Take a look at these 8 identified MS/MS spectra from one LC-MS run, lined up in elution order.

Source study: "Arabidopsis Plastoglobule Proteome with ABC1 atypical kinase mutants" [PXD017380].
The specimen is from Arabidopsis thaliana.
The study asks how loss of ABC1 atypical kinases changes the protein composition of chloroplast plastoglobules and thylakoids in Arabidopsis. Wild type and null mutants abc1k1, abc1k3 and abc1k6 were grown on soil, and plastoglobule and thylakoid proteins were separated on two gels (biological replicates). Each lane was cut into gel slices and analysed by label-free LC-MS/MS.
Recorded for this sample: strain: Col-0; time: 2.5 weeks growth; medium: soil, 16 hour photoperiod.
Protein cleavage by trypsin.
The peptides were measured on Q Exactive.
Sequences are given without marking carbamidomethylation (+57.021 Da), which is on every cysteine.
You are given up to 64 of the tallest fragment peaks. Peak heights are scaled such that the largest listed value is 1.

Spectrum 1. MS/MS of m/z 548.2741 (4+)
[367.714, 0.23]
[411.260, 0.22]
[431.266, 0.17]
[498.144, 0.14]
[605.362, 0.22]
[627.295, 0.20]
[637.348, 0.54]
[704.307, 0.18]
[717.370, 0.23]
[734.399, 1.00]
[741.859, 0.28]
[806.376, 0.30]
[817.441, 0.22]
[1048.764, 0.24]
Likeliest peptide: KFGFVETQKEDM(ox)PPEHVR
Certainty: fairly confident, 90%
Explained peaks:
  627.295 y10++
  637.348 y5
  717.370 y6-NH3
  734.399 y6
  741.859 y12++
  806.376 y13++
  817.441 y7-CH4SO

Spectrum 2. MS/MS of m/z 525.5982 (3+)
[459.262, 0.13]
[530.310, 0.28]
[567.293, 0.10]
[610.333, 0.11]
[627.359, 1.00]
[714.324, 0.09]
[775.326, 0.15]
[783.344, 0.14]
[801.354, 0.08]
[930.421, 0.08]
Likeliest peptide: SAASHIM(ox)SFPAAVNR
Certainty: fairly confident, 90%
Explained peaks:
  459.262 y4
  530.310 y5
  567.293 b6
  610.333 y6-NH3
  627.359 y6
  714.324 b7
  783.344 b8-H2O
  801.354 b8
  930.421 b9-H2O

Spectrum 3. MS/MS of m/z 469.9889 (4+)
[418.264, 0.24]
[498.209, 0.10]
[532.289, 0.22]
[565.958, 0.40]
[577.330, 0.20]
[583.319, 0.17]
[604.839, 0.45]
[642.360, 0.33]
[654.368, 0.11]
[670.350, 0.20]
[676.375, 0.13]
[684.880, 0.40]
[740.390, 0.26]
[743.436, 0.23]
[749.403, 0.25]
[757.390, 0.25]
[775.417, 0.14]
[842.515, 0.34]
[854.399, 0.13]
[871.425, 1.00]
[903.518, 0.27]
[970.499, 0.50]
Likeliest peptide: YESENTHLKDELLSAK
Certainty: fairly confident, 90%
Explained peaks:
  418.264 y4
  577.330 y10++
  676.375 y12-NH3++
  684.880 y12++
  740.390 y13-H2O++
  749.403 y13++
  775.417 y7
  903.518 y8

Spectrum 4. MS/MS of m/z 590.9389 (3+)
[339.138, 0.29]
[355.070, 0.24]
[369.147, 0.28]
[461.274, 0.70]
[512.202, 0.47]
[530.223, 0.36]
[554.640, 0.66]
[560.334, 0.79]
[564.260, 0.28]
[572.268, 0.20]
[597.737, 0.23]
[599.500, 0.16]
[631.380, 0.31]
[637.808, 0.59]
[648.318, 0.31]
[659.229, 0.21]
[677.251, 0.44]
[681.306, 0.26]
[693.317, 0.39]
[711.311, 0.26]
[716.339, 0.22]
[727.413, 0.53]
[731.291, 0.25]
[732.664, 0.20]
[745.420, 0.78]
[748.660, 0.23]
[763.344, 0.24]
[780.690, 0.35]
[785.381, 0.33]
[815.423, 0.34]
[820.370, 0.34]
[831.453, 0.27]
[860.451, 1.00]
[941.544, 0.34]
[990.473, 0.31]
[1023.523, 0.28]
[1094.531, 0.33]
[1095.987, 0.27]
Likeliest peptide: QSENAM(ox)AYDNAVSAVGK
Certainty: confident, 99%
Explained peaks:
  461.274 y5
  512.202 b5-H2O
  530.223 b5
  560.334 y6
  631.380 y7
  677.251 b6
  727.413 y8-H2O
  745.420 y8
  860.451 y9
  1023.523 y10
  1094.531 y11

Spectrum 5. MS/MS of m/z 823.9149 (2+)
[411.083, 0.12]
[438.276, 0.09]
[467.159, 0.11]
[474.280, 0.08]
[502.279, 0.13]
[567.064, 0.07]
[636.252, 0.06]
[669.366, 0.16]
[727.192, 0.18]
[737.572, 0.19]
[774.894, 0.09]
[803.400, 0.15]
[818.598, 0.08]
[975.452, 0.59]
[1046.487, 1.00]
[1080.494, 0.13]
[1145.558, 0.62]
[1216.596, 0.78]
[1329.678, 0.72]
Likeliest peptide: M(ox)AVLAVAGDQSAAEAAR
Certainty: fairly confident, 90%
Explained peaks:
  438.276 b5-CH4SO
  803.400 y8
  975.452 y10
  1046.487 y11
  1145.558 y12
  1216.596 y13
  1329.678 y14

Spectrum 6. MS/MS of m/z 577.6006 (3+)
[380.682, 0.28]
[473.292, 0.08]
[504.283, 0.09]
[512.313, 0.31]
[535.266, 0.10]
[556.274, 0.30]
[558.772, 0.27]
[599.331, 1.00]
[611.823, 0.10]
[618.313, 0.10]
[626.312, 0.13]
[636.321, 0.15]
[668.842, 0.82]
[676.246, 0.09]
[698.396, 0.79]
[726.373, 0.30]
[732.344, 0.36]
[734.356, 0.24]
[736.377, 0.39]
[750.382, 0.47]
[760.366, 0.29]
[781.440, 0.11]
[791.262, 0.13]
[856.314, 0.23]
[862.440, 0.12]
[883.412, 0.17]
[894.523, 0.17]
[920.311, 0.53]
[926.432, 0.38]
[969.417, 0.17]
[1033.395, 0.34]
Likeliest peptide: HFDM(ox)EDELVSHISR
Certainty: fairly confident, 90%
Explained peaks:
  599.331 y5
  676.246 b5
  698.396 y6
  791.262 b6
  856.314 b7-CH4SO
  920.311 b7
  1033.395 b8

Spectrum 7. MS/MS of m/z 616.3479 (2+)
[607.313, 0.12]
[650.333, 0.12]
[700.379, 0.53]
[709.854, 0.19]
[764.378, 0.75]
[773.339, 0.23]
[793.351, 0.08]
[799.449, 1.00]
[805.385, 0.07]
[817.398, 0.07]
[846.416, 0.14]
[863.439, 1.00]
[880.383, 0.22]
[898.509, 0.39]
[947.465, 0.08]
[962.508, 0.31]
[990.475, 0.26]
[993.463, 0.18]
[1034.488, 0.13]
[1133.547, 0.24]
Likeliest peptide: GVLVVNTNLM(ox)R
Certainty: fairly confident, 90%
Explained peaks:
  650.333 y5
  700.379 y6-CH4SO
  764.378 y6
  846.416 y7-NH3
  863.439 y7
  898.509 y8-CH4SO
  962.508 y8

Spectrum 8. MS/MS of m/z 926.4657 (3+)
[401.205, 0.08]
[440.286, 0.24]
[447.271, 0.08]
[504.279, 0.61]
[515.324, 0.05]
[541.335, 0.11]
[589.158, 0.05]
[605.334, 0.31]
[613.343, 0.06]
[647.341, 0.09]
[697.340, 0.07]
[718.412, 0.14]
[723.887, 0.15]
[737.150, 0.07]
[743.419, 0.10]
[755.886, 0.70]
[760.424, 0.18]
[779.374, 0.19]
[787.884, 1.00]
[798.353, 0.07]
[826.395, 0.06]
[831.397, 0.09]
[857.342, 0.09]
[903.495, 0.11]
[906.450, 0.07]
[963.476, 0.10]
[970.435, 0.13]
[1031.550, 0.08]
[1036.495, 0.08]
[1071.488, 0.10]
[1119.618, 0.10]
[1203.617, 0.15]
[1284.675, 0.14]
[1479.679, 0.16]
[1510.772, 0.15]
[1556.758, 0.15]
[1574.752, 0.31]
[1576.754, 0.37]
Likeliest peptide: LFVSLAEVEQSPPDSM(ox)QNALTPLM(ox)K
Certainty: fairly confident, 90%
Explained peaks:
  401.205 internal SLAE
  440.286 y4-CH4SO
  504.279 y4
  541.335 y5-CH4SO
  605.334 y5
  718.412 y6
  760.424 b7
  779.374 y14-NH3++
  787.884 y14++
  831.397 y15++
  903.495 y8
  1031.550 y9
  1203.617 b11
  1556.758 y14-H2O
  1574.752 y14